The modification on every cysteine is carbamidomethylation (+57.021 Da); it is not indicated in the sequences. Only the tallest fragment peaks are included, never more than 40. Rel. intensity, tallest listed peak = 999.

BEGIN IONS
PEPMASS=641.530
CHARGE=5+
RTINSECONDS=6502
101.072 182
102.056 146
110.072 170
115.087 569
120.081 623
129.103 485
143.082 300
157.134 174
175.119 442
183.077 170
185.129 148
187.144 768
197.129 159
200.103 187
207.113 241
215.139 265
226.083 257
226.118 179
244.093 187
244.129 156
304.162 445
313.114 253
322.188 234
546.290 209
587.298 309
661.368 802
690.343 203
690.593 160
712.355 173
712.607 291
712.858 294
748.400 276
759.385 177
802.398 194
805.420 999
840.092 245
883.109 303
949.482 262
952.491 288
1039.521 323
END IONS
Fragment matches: 175.119 -> y1; 304.162 -> y2; 546.290 -> y4; 587.298 -> y9++; 759.385 -> y18+++; 802.398 -> y19+++; 840.092 -> y20+++; 883.109 -> y21+++; 949.482 -> y23+++; 143.082 -> b2; 244.129 -> b3; 226.118 -> b3-H2O; 115.087 -> a2; 101.072 -> imm(Q); 102.056 -> imm(E); 120.081 -> imm(F)
Peptide candidates:
1) AATLAQELEKFNRDQKADQDRLDLEER with an M+1 precursor, fairly high, 90%
Formula: C134H220N42O49 | Theoretical neutral mass: 3201.6014 Da | Intensity explained: 39% | Bond coverage: 11 of 26

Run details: The biological material was derived from Homo sapiens. Sample details: material: peripheral blood mononuclear cells; treatment: untreated control; extract: nuclear proteins; method: Q Exactive LC-MS/MS. Enzymatic digestion was performed using trypsin. Spectra were acquired by HCD fragmentation.